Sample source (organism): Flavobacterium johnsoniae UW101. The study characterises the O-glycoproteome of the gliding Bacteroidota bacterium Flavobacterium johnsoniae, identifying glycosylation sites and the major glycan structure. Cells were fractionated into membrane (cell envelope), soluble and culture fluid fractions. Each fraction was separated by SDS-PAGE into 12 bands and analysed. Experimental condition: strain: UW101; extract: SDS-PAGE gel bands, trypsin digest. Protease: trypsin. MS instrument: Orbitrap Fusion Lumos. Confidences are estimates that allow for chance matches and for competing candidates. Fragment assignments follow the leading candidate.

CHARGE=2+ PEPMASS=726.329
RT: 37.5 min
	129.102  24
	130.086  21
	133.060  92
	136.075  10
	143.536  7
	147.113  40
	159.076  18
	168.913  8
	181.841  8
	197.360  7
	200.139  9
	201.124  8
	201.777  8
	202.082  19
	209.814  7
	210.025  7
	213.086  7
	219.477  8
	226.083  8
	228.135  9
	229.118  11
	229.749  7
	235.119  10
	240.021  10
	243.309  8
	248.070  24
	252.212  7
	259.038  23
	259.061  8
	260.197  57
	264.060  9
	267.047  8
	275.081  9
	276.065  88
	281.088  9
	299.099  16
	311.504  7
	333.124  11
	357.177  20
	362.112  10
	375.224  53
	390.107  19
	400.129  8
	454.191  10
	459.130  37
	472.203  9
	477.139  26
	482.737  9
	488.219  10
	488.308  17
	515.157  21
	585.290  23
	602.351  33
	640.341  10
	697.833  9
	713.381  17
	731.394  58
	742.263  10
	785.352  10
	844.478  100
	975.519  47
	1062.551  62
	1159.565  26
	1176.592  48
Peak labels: 129.102 y1-H2O; 130.086 y1-NH3; 147.113 y1; 200.139 int. NI-CO; 201.124 int. ID-CO; 202.082 int. NS; 228.135 int. NI; 229.118 int. ID; 248.070 a2; 260.197 y2; 275.081 int. C(cam)N; 276.065 b2; 333.124 int. NSM; 357.177 int. LEN; 362.112 a3; 375.224 y3; 390.107 b3; 459.130 b4-H2O; 472.203 int. ENID; 477.139 b4; 488.219 int. MLEN; 488.308 y4; 602.351 y5; 713.381 y6-H2O; 731.394 y6; 844.478 y7; 975.519 y8; 1062.551 y9; 1159.565 y10-NH3; 1176.592 y10
Peptide matches:
- DC(cam)NSMLENIDIK - secure, 99%
PTMs: carbamidomethylation on C2 | Chemical formula: C58H98N16O23S2 | Calculated mass: 1450.6432 Da | Matched intensity: 68% | Bond coverage: 10 of 11 | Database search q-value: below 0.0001 | From protein: RagB/SusD domain protein (Fjoh_4094, A5FCG9) | Location: 130-141 | Protein's organism: Flavobacterium johnsoniae | Observed mass: 1450.643 Da